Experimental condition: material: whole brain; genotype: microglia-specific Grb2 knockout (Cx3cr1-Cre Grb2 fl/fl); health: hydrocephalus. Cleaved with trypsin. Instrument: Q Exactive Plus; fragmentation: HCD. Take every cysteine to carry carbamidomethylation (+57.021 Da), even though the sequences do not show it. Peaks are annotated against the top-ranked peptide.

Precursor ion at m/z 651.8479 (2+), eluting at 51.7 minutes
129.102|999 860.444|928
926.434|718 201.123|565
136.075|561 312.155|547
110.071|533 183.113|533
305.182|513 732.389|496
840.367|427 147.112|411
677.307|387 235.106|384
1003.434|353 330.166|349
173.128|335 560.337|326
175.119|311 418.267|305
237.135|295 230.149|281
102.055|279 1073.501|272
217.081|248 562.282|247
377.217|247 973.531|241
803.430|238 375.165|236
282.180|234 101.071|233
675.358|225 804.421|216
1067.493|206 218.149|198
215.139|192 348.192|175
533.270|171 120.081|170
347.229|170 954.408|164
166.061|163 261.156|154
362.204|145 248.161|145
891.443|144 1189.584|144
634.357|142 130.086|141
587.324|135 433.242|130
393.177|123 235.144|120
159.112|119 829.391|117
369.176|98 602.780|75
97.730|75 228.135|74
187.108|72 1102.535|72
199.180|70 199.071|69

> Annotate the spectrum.
imm E 102.055; y1-H2O 129.102; y1-NH3 130.086; y1 147.112; a2 173.128; b2-H2O 183.113; b2 201.123; y2-H2O 230.149; y2 248.161; b3-H2O 312.155; b3 330.166; y3 347.229; y6 560.337; y7 675.358; y8 732.389; y9 803.430; b10-NH3 840.367; y10 860.444; y11 973.531

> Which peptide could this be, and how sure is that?
ISELGAGN(deam)GGVVTK (98%)

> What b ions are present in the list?
b2 and b3.

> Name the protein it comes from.
Dual specificity mitogen-activated protein kinase kinase 2 (Map2k2, Q63932), residues 75 to 88.